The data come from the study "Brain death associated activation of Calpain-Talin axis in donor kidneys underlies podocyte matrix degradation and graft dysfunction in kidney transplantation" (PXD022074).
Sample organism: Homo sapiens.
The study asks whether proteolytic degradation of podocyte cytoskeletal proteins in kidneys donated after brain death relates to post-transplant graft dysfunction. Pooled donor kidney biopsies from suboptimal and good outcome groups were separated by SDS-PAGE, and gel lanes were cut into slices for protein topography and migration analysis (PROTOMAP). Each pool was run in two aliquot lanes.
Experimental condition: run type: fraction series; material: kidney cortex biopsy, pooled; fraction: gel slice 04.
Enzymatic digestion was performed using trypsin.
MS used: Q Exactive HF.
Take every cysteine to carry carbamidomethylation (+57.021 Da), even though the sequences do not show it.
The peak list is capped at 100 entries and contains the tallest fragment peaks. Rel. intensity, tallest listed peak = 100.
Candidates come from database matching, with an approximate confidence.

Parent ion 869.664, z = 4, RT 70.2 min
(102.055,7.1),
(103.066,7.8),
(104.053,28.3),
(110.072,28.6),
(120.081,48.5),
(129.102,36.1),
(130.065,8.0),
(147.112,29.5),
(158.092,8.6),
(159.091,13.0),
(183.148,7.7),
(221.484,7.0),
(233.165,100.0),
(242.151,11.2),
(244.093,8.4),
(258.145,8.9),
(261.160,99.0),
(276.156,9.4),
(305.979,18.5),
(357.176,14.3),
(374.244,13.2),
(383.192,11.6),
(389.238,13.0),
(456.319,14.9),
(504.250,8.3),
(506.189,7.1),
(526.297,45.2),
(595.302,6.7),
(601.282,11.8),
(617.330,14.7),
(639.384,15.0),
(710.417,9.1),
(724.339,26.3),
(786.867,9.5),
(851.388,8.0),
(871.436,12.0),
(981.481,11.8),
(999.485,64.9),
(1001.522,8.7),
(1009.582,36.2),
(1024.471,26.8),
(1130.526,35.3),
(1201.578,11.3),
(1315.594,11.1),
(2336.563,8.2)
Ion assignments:
147.112 → y1+
276.156 → y2+
389.238 → y3+
526.297 → y4+
639.384 → y5+
710.417 → y6+
999.485 → y8+
1130.526 → y9+
1201.578 → y10+
601.282 → y10++
1315.594 → y11+
786.867 → y14++
851.388 → y15++
261.160 → b2+
374.244 → b3+
617.330 → b5+
1024.471 → b17++
129.102 → y1-H2O+
258.145 → y2-H2O+
981.481 → y8-H2O+
233.165 → a2+
242.151 → internal-LQ
244.093 → internal-QD
357.176 → internal-LQD
102.055 → imm(E)
104.053 → imm(M)
110.072 → imm(H)
120.081 → imm(F)
159.091 → imm(W)
Candidates, best first:
* IFLQDIKKPDCDDWESGLNAMECALHLEK (99%)
PTMs: only the fixed ones
Chemical formula: C151H235N39O49S3
Monoisotopic mass: 3474.6258 Da
Share of listed intensity explained: 79%
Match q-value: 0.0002
Source protein: Ferritin heavy chain (FTH1, P02794)
Protein positions: 81-109
Observed mass: 3474.627 Da